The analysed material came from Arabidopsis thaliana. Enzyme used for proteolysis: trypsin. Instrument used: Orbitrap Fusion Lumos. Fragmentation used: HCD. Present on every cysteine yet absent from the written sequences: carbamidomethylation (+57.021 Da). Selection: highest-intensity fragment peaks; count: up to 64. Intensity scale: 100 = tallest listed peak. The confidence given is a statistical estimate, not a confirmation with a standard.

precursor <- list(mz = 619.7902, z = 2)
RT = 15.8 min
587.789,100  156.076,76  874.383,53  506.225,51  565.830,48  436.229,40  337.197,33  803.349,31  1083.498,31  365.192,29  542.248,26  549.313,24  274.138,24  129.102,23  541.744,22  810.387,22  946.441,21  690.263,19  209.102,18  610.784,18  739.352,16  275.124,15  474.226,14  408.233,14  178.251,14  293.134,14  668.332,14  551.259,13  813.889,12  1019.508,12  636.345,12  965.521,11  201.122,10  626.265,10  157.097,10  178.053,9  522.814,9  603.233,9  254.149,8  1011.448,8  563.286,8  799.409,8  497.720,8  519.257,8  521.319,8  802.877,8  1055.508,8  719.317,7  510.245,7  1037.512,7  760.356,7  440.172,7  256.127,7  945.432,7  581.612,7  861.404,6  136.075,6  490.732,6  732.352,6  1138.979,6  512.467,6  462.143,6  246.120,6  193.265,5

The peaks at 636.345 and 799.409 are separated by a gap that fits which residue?
The match is tyrosine (Y): gap 163.064, residue mass 163.063.

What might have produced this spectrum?
GVAHALSYM[Oxidation]HH, 99%

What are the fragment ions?
a2	129.102
imm Y	136.075
y1	156.076
b2	157.097
internal-LS	201.122
internal-AH	209.102
y2-H2O	275.124
y2	293.134
a4	337.197
b4	365.192
a5	408.233
b5	436.229
y3	440.172
y8-CH4SO^2	474.226
y8^2	506.225
a6	521.319
y9^2	541.744
b10^2	542.248
b6	549.313
precursor-CH4SO^2	587.789
y4	603.233
precursor-H2O^2	610.784
y5-CH4SO	626.265
b7	636.345
y5	690.263
y6-CH4SO	739.352
b8	799.409
y6	803.349
y7-CH4SO	810.387
y7	874.383
b9	946.441
y8	1011.448
b10-CH4SO	1019.508
a10	1055.508
b10	1083.498